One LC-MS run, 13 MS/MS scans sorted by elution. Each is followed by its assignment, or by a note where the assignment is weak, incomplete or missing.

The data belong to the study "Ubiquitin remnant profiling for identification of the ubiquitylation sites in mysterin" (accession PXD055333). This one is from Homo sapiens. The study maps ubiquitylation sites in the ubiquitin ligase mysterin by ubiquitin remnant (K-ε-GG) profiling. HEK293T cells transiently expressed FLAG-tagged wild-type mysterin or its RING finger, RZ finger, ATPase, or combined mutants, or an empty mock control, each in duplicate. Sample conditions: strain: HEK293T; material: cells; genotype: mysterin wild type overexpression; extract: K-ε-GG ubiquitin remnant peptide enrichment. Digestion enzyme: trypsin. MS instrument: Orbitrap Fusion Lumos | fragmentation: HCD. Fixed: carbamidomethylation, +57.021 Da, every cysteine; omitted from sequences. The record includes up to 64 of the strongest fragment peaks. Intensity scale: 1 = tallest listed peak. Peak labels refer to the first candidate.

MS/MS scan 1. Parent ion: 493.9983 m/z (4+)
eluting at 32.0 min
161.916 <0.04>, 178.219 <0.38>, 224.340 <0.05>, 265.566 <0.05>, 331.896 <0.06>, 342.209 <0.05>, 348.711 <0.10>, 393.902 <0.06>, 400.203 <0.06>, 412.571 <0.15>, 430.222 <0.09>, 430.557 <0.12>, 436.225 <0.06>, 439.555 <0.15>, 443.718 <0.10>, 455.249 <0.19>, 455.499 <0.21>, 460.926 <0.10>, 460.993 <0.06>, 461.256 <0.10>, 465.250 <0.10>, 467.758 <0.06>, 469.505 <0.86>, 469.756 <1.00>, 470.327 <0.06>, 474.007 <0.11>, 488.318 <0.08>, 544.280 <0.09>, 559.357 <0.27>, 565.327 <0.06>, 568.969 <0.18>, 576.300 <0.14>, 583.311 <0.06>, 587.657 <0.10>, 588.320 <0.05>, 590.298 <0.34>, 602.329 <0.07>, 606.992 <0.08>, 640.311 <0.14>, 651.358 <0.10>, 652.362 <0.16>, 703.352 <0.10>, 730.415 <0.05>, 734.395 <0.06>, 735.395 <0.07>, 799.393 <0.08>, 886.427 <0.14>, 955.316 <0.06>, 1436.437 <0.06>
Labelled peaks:
544.280,y9++
799.393,b8
886.427,b9
465.250,b5-H2O
640.311,b12-NH3++
Peptide call: QGSLPQTSSAPK(+114.04)QETSGR
Match probability: 60%

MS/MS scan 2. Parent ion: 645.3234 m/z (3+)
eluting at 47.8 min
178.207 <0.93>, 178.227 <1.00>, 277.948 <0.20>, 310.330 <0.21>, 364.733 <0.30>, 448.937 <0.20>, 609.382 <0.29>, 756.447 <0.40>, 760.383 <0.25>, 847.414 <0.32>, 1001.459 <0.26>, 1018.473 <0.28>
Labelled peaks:
760.383,y7
847.414,y8
1018.473,y10
609.382,b4
756.447,b5
1001.459,y10-NH3
Peptide call: RK(+114.04)PLFCGNSEADQLGK
Match probability: 90%
Mods: a diglycine remnant of ubiquitin on K2

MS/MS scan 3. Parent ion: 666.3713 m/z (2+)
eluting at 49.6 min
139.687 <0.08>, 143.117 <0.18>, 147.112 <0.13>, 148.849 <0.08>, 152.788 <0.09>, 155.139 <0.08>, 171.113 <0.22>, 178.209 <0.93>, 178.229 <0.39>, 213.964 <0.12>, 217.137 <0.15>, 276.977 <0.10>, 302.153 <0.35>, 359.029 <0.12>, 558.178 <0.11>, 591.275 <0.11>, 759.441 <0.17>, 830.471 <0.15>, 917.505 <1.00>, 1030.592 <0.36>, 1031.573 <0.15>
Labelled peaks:
147.112,y1
759.441,y5
830.471,y6
917.505,y7
1030.592,y8
171.113,b2
302.153,b3
143.117,a2
Peptide call: AVMISAIEK(+114.04)QK
Match probability: 95%
Mods: a diglycine remnant of ubiquitin on K9

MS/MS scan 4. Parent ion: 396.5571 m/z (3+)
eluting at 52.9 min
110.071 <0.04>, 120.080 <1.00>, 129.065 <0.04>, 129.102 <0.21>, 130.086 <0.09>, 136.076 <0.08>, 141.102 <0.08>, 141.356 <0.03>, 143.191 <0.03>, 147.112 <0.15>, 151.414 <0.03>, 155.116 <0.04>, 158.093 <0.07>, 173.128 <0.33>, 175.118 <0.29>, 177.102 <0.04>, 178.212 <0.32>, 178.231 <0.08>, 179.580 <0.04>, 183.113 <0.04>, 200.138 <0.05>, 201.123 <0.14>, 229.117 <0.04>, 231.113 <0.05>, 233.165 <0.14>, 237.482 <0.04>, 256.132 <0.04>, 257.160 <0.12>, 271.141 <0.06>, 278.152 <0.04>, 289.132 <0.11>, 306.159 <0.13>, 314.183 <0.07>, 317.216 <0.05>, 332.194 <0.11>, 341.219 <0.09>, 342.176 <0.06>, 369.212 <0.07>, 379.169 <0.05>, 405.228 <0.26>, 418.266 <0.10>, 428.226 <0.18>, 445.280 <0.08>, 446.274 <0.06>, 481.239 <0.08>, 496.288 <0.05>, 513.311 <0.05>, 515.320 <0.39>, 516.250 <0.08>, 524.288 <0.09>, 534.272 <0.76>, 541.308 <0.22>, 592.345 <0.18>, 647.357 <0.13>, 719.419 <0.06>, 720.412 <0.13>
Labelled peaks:
175.118,y1
306.159,y2
405.228,y3
534.272,y4
647.357,y5
314.183,b2
428.226,b3
541.308,b4
158.093,y1-NH3
289.132,y2-NH3
524.288,b4-NH3
513.311,a4
341.219,int. NLI
Peptide call: AK(+114.04)NLIEVMR
Match probability: 99%
Mods: a diglycine remnant of ubiquitin on K2

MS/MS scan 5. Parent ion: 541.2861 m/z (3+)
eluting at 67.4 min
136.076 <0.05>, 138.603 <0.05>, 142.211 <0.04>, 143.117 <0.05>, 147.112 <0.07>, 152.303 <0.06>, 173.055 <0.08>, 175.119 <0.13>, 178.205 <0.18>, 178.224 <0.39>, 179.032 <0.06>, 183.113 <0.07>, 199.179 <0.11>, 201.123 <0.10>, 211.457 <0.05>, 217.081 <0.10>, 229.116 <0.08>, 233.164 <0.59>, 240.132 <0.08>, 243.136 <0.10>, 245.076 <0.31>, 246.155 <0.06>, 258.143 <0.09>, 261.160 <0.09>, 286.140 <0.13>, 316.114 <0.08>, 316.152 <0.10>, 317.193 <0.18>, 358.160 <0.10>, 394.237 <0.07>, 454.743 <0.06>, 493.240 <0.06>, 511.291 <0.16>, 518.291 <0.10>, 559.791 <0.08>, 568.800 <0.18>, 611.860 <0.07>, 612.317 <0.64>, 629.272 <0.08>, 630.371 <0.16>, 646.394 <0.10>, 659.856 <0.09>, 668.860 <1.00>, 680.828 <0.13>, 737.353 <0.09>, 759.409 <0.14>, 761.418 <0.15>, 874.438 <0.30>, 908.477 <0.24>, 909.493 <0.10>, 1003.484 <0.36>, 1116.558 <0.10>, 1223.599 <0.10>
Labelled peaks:
147.112,y1
518.291,y3
646.394,y4
761.418,y5
908.477,y6
454.743,y6++
511.291,y7++
568.800,y8++
612.317,y9++
668.860,y10++
173.055,b2
286.140,b3
559.791,y8-H2O++
659.856,y10-H2O++
258.143,a3
316.152,int. ISD
Peptide call: DGIISDIFDKK(+114.04)EK
Match probability: 85%
Alternatives: DGIISDIFDKKEK(+114.04) 10%
Mods: a diglycine remnant of ubiquitin on K11

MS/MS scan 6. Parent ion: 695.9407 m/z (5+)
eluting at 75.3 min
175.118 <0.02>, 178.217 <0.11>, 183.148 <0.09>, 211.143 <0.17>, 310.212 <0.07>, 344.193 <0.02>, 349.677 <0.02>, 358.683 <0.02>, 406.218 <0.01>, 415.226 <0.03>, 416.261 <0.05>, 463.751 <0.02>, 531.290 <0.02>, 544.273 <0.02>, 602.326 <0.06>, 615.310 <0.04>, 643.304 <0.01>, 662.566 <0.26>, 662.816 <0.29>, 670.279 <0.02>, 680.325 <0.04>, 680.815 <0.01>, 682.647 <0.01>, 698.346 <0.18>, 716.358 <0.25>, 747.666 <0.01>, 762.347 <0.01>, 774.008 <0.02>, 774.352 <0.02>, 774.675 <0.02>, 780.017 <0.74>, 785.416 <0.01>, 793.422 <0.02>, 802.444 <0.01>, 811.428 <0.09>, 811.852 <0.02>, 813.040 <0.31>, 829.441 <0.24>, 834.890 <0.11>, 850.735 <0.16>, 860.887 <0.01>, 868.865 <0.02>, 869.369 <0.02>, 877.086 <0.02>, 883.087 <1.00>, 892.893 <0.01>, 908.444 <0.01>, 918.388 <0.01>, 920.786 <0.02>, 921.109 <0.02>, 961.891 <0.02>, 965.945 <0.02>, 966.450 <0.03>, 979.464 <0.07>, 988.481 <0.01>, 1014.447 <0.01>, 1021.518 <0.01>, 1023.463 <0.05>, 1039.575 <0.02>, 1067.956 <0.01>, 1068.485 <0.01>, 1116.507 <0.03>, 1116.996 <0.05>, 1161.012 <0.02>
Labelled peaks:
175.118,y1
416.261,y3
531.290,y4
602.326,y5
834.890,y14++
747.666,y19+++
780.017,y20+++
813.040,y21+++
850.735,y22+++
883.087,y23+++
920.786,y24+++
344.193,b2
415.226,b3
544.273,b4
615.310,b5
716.358,b6
358.683,b6++
829.441,b7
463.751,b8++
1039.575,b9
1161.012,y20-NH3++
698.346,b6-H2O
349.677,b6-H2O++
811.428,b7-H2O
406.218,b7-H2O++
183.148,int. IP-CO
211.143,int. IP
310.212,int. PLV
670.279,int. PGRDED
Peptide call: TK(+114.04)AEATIPLVPGRDEDFVGRDDFDDADQLR
Match probability: 99%
Mods: a diglycine remnant of ubiquitin on K2

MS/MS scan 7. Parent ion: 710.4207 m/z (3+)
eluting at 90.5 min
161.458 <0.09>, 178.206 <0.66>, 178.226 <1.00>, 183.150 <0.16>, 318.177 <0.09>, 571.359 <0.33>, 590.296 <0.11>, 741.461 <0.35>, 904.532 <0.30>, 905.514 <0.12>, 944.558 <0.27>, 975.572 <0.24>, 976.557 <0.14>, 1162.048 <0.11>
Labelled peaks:
571.359,y5
741.461,y7
904.532,y8
975.572,y9
944.558,b8
Peptide call: LK(+114.04)YLIGAAPIAYGLPVSLR
Match probability: 90%
Mods: a diglycine remnant of ubiquitin on K2

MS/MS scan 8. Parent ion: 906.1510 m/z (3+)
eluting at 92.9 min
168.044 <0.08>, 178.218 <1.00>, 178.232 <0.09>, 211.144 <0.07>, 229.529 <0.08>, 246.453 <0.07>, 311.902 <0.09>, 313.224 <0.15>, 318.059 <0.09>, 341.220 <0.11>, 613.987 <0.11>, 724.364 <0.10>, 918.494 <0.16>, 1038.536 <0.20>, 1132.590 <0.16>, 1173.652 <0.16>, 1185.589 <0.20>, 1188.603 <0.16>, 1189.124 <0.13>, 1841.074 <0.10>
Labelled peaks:
918.494,y8
1173.652,y11
1188.603,y20++
341.220,b4
313.224,a4
Peptide call: GLGILSLK(+114.04)QQEMMAALTDAIQDKK
Match probability: 60%

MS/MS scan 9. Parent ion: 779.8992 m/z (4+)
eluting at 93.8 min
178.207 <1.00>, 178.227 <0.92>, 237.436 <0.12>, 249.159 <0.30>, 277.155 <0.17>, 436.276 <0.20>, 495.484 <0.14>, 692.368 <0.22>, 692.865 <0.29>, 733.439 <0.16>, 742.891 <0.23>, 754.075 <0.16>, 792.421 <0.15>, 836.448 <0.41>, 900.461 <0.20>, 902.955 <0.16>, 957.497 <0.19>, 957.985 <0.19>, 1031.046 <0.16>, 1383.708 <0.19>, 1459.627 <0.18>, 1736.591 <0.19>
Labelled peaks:
1383.708,y12
692.368,y12++
742.891,y13++
792.421,y14++
900.461,y16++
957.497,y17++
692.865,y12++ 13C
Peptide call: (+42.01)-MNK(+114.04)LYIGNLNESVTPADLEKVFAEHK
Match probability: 60%

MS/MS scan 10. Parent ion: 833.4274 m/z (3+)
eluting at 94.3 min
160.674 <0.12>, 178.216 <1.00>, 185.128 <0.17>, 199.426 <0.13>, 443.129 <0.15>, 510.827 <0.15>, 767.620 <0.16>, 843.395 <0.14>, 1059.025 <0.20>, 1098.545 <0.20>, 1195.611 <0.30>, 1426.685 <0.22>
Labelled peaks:
1098.545,y7
1195.611,y8
1426.685,y11
843.395,y13++
185.128,b2
Peptide call: ALTPAFLVCVGSSPFCK(+114.04)NFLR
Match probability: 90%
Mods: a diglycine remnant of ubiquitin on K17

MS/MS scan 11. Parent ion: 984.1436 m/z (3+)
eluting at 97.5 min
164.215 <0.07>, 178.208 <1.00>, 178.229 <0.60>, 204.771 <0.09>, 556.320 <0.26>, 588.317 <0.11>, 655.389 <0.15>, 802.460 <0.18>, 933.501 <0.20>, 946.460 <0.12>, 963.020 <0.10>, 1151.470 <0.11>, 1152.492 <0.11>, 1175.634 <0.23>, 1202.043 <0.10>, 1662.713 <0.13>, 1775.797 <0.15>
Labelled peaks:
556.320,y5
655.389,y6
802.460,y7
933.501,y8
1175.634,y9
588.317,y9++
1151.470,b10
1662.713,b15
1775.797,b16
Peptide call: (+42.01)-MNGTLDHPDQPDLDAIK(+114.04)MFVGQVPR
Match probability: 90%
Mods: acetylation on the N-terminus and a diglycine remnant of ubiquitin on K17

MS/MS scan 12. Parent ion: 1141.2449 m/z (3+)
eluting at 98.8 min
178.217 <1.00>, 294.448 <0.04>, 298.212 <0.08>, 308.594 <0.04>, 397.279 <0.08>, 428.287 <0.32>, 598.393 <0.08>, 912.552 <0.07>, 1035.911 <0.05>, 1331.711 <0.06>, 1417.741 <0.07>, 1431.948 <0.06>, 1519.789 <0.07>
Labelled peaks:
428.287,y4
598.393,y6
912.552,y9
1417.741,y14
298.212,b3
397.279,b4
Peptide call: AILVVFANK(+114.04)QDMEQAMTSSEMANSLGLPALK
Match probability: 60%

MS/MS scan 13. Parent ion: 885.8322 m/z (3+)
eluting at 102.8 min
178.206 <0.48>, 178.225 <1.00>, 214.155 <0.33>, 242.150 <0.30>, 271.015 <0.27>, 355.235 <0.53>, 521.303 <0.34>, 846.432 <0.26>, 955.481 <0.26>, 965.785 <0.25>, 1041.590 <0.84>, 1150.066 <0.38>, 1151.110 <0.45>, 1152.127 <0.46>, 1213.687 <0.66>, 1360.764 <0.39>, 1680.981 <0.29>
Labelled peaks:
1041.590,y8
521.303,y8++
1213.687,y10
1360.764,y11
1151.110,y20++
242.150,b2
355.235,b3
214.155,a2
Peptide call: QLLPMLLQGTSIFTAPK(+114.04)EIAEIK
Match probability: 50%
Alternatives: QLLPMLLQGTSIFTAPKEIAEIK(+114.04) 10%